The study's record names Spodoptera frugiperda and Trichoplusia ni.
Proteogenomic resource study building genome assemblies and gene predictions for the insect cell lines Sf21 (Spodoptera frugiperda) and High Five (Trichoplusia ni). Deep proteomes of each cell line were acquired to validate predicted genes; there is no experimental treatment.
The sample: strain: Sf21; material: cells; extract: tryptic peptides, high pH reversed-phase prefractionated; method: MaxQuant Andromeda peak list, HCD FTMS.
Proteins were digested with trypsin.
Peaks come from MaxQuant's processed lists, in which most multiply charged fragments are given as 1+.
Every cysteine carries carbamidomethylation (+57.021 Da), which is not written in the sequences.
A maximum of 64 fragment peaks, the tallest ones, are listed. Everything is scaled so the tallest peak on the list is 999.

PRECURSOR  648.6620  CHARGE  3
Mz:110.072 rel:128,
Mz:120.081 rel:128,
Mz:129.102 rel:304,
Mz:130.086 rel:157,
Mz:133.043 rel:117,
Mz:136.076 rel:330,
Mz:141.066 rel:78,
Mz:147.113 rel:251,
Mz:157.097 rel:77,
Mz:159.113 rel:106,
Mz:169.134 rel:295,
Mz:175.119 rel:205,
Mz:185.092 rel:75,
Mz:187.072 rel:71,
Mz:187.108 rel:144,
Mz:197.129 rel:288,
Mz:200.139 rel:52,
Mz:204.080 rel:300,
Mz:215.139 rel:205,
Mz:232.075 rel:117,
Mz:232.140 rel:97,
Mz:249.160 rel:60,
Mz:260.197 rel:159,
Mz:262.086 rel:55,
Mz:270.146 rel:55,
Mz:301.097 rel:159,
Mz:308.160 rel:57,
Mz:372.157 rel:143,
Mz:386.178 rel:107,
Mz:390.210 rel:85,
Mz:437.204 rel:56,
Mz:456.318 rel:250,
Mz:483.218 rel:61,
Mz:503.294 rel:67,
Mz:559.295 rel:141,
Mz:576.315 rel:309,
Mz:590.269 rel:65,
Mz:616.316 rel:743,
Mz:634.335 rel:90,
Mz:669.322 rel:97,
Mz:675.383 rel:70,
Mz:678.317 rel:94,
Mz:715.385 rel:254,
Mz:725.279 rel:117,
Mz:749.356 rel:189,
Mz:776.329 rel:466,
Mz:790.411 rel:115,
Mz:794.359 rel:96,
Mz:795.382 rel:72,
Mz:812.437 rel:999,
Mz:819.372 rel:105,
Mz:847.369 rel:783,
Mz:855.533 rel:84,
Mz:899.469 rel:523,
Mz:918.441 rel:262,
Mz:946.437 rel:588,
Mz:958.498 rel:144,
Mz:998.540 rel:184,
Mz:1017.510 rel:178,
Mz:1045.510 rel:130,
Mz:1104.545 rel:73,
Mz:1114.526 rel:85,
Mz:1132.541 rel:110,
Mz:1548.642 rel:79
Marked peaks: 175.119: y1+, 559.295: y7+, 616.316: y8+, 715.385: y9+, 812.437: y10+, 899.469: y11+, 998.540: y12+, 386.178: b3+, 590.269: b5+, 776.329: b7+, 847.369: b8+, 946.437: b9+, 1045.510: b10+, 1132.541: b11+, 576.315: y14-NH3++, 1114.526: b11-H2O+, 819.372: a8+, 918.441: a9+, 1017.510: a10+, 1104.545: a11+, 129.102: internal VG-CO, 157.097: internal VG, 159.113: internal VS-CO, 169.134: internal PV-CO, 185.092: internal SP, 187.072: internal GE, 187.108: internal VS, 197.129: internal PV, 120.081: Imm-F
Peptide: RNDGFGEAVVSPVGGGAGAAR - confident
PTMs: none | Molecular formula: C81H130N28O28 | Precursor error: +1.7 ppm | Explained intensity: 65% | Bond coverage: 11 of 20 | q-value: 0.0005 | Species: Spodoptera frugiperda | Measured neutral mass: 1942.964 Da | Order not shown by the fragments: R1-D3, G4-F5, G6-E7, G15-A20